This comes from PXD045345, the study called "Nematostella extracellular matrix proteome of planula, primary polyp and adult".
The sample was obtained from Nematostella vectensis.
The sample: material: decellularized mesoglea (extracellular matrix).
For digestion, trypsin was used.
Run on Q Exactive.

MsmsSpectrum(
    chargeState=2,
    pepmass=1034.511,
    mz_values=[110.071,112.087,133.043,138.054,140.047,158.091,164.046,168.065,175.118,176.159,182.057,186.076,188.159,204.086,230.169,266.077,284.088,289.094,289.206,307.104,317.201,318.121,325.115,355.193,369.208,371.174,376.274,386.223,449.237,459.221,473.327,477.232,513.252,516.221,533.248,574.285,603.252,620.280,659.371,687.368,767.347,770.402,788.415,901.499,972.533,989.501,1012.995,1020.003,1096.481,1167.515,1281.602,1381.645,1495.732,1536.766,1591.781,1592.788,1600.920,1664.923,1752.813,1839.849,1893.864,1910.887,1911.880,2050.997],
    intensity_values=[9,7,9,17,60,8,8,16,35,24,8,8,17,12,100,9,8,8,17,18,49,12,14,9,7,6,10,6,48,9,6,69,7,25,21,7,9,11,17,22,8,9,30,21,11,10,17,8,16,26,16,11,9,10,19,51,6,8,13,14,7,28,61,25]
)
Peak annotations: 175.118 is y1 +R | 533.248 is y4 +PTC[Carbamidomethyl] | 620.280 is y5 +S | 767.347 is y6 +F | 1096.481 is y9 +SNQ | 1167.515 is y10 +A | 1381.645 is y12 +TI | 1591.781 is y14 +PL | 317.201 is b1 +[TMT6plex]-S | 477.232 is b2 +C[Carbamidomethyl] | 574.285 is b3 +P | 687.368 is b4 +L | 788.415 is b5 +T | 901.499 is b6 +I | 972.533 is b7 +A | 158.091 is y1-NH3 | 318.121 is y2-NH3 | 516.221 is y4-NH3 | 603.252 is y5-NH3 | 459.221 is b2-H2O | 770.402 is b5-H2O | 289.206 is a1 | 449.237 is a2 | 659.371 is a4 | 371.174 is C[Carbamidomethyl]PL internal | 112.087 is Imm-R-NH3 | 133.043 is Imm-C(cam) | 230.169 is whole tag
Shortlist:
1) [TMT6plex]-SC[Carbamidomethyl]PLTIASNQFSPTC[Carbamidomethyl]R: 0.99
PTMs: a TMT 6/10/11-plex tag on the N-terminus, carbamidomethylation on C2 and carbamidomethylation on C15 | Formula: C84[13C]4H143N24[15N]O28S2 | Theoretical neutral mass: 2067.0080 Da | Bond coverage: 11 of 15 | Neutral mass: 2067.007 Da | Order not fixed by the main ion series: S8-Q10, P13-C15